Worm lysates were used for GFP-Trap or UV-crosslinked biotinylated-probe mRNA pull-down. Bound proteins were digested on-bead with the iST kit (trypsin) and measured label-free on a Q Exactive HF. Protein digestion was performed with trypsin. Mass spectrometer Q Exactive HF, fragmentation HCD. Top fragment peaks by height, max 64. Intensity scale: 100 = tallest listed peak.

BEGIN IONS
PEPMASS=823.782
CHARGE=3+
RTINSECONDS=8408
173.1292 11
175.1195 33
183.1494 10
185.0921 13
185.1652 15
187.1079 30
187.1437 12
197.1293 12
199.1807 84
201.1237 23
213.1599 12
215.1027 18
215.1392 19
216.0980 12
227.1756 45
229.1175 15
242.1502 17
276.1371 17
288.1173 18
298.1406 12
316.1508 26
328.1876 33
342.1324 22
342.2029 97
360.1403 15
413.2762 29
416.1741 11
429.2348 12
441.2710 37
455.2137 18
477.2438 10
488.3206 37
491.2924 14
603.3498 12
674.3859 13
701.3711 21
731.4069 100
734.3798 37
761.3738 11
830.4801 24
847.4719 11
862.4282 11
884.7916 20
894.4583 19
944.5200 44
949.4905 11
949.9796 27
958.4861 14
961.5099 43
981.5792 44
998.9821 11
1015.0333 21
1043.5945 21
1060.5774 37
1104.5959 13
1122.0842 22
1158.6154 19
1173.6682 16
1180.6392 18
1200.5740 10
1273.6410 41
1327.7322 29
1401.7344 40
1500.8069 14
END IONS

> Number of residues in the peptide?
It has 23 residues.

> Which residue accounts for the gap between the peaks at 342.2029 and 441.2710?
Gap: 99.0681 | Match: valine (V) | Residue mass: 99.0684

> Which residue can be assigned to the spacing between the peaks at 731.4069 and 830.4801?
The gap comes to 99.0732. The residue that fits is valine (V), residue mass 99.0684.

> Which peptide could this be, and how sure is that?
ILDVIQSEAVKDDVNVGADTVLR
Estimated confidence: 99%

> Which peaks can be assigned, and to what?
y7 731.4069; b3 342.2029; a2 199.1807; b2 227.1756; y9 944.5200; y12 1273.6410; y13 1401.7344; y4 488.3206; b4 441.2710; int LDV 328.1876; y1 175.1195; int DV-CO 187.1079; a4 413.2762; y18-NH3(2+) 949.9796; int DTV 316.1508; y8 830.4801; int TV 201.1237; y21(2+) 1122.0842; y10 1043.5945; y19(2+) 1015.0333; y13(2+) 701.3711; y17(2+) 894.4583; y11 1158.6154; int SEA 288.1173; int DV 215.1027; int IQ 242.1502; int LD 229.1175; int VI-CO 185.1652; y14 1500.8069; y18(2+) 958.4861; y6 674.3859; int DTVL 429.2348; int DTV-H2O 298.1406; int VI 213.1599; int QS 216.0980; y5 603.3498; y18-H2O(2+) 949.4905; int TV-CO 173.1292

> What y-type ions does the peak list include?
y1, y4, y5, y6, y7, y8, y9, y10, y11, y12, y13, y14, y17, y18, y19 and y21.